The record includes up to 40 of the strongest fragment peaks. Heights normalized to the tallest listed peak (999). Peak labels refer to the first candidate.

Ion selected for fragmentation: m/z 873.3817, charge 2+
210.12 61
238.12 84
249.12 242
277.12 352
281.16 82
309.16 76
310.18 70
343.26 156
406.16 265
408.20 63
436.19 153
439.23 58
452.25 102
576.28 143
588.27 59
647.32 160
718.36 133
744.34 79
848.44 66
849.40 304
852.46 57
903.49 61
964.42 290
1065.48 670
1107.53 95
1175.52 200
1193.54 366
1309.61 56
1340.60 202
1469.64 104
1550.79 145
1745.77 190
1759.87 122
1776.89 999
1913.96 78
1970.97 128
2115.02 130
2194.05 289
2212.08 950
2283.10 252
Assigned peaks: 249.12 is a2 | 277.12 is b2 | 310.18 is y2 | 406.16 is b3 | 439.23 is y3 | 576.28 is y4 | 588.27 is y10-H2O++ | 647.32 is y5 | 718.36 is y6 | 849.40 is y7 | 964.42 is y8 | 1065.48 is y9 | 1175.52 is y10-H2O | 1193.54 is y10 | 1340.60 is y11 | 1469.64 is y12
Proposed peptide: FEEFQTDMAAHEER(+6.02)
Confidence: 99%
Could also be: n/a
Elemental formula: C68[13C]6H106N20O27S; Mass error: +1.7 ppm; Share of listed intensity explained: 45%; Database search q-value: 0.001; Source protein: Spectrin alpha chain, non-erythrocytic 1 (SPTAN1, Q13813); Species: Homo sapiens; Observed mass: 1744.749 Da; Residues the ladder does not order: F1-E2, E13-R14

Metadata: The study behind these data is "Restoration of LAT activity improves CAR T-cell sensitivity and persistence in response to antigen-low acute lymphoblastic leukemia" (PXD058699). The sample was prepared from Homo sapiens. SDS/TCEP lysis, SP3 digestion with Lys-C/trypsin, TiO2 then Fe-NTA phosphopeptide enrichment, high-pH C18 fractionation into 12 concatenated fractions; SILAC (light/medium/heavy) analysed on Q Exactive HF-X. The proteins were cleaved with trypsin. Source instrument: Q Exactive HF-X. Fragment m/z values are singly charged equivalents where a charge could be assigned, and as recorded otherwise.